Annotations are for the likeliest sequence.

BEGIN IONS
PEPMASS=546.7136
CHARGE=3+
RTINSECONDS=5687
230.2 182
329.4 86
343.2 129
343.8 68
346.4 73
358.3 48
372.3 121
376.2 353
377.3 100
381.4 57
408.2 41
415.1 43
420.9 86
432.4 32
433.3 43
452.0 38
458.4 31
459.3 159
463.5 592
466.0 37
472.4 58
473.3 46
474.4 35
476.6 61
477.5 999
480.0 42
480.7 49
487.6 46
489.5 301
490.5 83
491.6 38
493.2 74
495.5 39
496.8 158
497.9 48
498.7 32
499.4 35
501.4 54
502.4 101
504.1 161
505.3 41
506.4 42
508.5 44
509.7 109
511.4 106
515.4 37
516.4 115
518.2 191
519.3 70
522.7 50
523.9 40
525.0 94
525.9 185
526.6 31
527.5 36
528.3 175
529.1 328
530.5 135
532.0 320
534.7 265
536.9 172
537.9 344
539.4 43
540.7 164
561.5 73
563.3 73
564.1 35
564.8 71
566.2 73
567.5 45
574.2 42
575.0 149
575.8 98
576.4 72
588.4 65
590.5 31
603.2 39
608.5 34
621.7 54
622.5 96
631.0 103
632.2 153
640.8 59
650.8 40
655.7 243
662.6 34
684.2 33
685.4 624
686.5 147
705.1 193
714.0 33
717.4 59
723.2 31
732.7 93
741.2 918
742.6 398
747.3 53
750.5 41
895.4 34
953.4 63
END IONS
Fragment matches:
- y1 +K[TMT6plex], 376.2
- y2 +L, 489.5
- y3 +V, 588.4
- y4 +P, 685.4
- y4++, 343.2
- y8++, 655.7
- b3++ +[TMT6plex]-VK[TMT6plex]G, 372.3
- b4++ +P, 420.9
- b5++ +L, 477.5
- b6++ +P, 525.9
- b7++ +V, 575.8
- b8++ +L, 632.2
- precursor-H2O+++, 540.7
- y1 13C, 377.3
- y2 13C, 490.5
Best match: [TMT6plex]-VK[TMT6plex]GPLPVLK[TMT6plex]
Match confidence: 99%
Elemental formula: C70[13C]12H143N14[15N]3O16
Calculated mass: 1637.1212 Da
Error: -1.4 ppm
Explained intensity: 30%
Cleavages seen: 7 of 8
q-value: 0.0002
Protein: AP-5 complex subunit beta-1 (AP5B1, Q2VPB7)
Position in protein: 673-681
Protein's organism: Homo sapiens
Precursor neutral mass: 1637.119 Da
Order taken from the database: K2-G3

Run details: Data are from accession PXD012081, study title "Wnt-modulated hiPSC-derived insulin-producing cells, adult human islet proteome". The sample was taken from Homo sapiens. Recorded for this sample: run type: fraction series; material: hiPSC-derived pancreatic endocrine cells and adult pancreatic islets (mixed in TMT pool); extract: basic pH reversed-phase peptide fraction. Digested with trypsin. Spectra from Orbitrap Fusion, fragmentation method CID. Fragments were measured at unit resolution, so match them within 0.5 m/z.